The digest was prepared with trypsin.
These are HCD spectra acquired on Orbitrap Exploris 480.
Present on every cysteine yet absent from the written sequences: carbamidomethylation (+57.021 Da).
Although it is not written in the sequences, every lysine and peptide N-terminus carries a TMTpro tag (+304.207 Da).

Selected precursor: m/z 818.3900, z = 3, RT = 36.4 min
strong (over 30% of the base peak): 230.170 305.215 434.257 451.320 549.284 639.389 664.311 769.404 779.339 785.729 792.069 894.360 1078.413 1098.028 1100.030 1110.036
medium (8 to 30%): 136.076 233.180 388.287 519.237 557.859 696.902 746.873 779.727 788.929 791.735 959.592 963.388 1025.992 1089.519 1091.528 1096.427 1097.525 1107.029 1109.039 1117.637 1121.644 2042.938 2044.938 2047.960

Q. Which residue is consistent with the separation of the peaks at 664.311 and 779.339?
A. Spacing 115.028 -> aspartate (D), residue mass 115.027.

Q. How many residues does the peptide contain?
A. Length: 13 residues.

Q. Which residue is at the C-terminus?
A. Lysine, written K.

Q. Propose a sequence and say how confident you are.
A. EDDDDS(+79.97)DYGSSKK
Confidence: confident

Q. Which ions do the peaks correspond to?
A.
* 136.076 = imm. Y
* 305.215 = intact tag
* 434.257 = b1
* 451.320 = y1
* 549.284 = b2
* 557.859 = y5^2+
* 639.389 = y6^2+
* 664.311 = b3
* 696.902 = y7^2+
* 779.339 = b4
* 785.729 = p-H3PO4^3+
* 788.929 = y9-H3PO4^2+
* 894.360 = b5
* 963.388 = b6-H3PO4
* 1078.413 = b7-H3PO4